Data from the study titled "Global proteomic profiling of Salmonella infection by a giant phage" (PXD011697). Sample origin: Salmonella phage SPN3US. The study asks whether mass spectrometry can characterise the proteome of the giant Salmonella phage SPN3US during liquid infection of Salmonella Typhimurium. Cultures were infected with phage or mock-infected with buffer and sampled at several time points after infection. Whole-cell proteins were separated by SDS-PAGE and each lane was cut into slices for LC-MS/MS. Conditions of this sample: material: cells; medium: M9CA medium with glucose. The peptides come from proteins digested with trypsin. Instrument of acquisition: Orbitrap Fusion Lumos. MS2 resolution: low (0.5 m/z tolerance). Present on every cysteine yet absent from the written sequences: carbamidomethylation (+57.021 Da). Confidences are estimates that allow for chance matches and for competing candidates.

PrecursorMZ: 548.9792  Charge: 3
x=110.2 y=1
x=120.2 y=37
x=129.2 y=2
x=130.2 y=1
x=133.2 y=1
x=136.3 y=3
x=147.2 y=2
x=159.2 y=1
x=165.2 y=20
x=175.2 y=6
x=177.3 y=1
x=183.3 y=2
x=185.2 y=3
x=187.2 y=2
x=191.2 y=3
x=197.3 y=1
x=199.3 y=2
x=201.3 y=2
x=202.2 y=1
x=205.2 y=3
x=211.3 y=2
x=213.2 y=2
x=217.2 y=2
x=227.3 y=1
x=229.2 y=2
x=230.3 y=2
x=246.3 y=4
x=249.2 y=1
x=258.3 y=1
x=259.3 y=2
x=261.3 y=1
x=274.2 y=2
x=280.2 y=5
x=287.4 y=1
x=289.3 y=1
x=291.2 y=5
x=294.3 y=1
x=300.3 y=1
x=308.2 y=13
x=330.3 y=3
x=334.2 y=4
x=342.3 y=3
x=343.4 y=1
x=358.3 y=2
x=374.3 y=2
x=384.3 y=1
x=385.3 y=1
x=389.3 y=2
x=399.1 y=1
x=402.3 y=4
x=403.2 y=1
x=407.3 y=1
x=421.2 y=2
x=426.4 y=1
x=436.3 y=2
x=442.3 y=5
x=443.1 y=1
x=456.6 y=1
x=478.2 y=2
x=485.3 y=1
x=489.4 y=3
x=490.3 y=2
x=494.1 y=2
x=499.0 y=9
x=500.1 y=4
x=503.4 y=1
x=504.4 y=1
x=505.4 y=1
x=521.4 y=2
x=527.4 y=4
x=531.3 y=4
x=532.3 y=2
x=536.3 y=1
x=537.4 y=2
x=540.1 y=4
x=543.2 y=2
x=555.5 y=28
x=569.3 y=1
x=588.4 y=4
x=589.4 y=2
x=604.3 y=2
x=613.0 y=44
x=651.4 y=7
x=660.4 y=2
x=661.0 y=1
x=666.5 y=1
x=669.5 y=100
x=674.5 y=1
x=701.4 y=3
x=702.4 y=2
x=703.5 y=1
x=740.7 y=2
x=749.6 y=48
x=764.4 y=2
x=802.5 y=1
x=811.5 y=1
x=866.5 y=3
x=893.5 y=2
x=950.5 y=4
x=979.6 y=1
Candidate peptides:
  FCLDLLSLRPAAIR (0.99)
Modified residues: only the fixed ones; Molecular formula: C74H125N21O19S; Calculated monoisotopic mass: 1643.9181 Da; Precursor mass error: -1.4 ppm; Share of listed intensity explained: 61%; Residues the ladder does not order: S7-R9, P10-I13
Peak identities: 120.2 is immonium F | 175.2 is y1 | 280.2 is a2 | 308.2 is b2 | 421.2 is b3 | 442.3 is y8++ | 499.0 is y9++ | 527.4 is y5 | 555.5 is y10++ | 613.0 is y11++ | 669.5 is y12++ | 749.6 is y13++